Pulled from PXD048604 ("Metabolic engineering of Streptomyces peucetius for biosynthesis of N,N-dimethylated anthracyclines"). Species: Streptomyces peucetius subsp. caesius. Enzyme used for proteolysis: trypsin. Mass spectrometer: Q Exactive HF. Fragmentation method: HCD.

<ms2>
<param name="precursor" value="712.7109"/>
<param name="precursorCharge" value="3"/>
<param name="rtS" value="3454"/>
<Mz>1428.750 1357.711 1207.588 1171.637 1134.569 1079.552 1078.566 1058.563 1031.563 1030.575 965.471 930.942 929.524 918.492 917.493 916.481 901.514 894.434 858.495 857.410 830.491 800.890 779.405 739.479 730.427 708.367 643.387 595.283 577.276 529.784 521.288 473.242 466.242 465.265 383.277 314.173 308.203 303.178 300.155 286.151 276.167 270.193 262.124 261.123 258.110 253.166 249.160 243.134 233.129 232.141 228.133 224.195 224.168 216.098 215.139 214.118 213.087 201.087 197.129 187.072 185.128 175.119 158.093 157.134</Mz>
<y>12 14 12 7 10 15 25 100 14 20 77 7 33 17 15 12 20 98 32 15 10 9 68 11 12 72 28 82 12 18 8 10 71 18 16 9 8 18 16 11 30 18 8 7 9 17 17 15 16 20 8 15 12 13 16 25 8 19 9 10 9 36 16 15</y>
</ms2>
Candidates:
1. LRLPYSQAELADAIEYAGR | very strong, 99%
Mods: none
Formula: C95H150N26O30
Source protein: Amidohydrolase (OGH68_30865, A0ABY6IHP6)
Protein positions: 174-192
Species: Streptomyces peucetius
Measured neutral mass: 2135.111 Da
Interpreted peaks: internal-LA-CO 157.134, y1-NH3 158.093, y1 175.119, internal-LA 185.128, internal-AD 187.072, internal-AE 201.087, internal-EL-CO 215.139, internal-SQ 216.098, y2 232.141, internal-PY-CO 233.129, internal-EL 243.134, b2-NH3 253.166, internal-ADA 258.110, internal-PY 261.123, b2 270.193, y3-NH3 286.151, internal-LAD 300.155, y3 303.178, internal-AEL 314.173, b3 383.277, b8(2+) 465.265, y4 466.242, b9(2+) 529.784, y5-H2O 577.276, y5 595.283, b5 643.387, y6 708.367, b6 730.427, y7 779.405, a7 830.491, b7 858.495, y8 894.434, b8 929.524, y9 965.471, a9 1030.575, b9 1058.563, y10 1078.566, b10 1171.637, y11 1207.588, b12 1357.711, b13 1428.750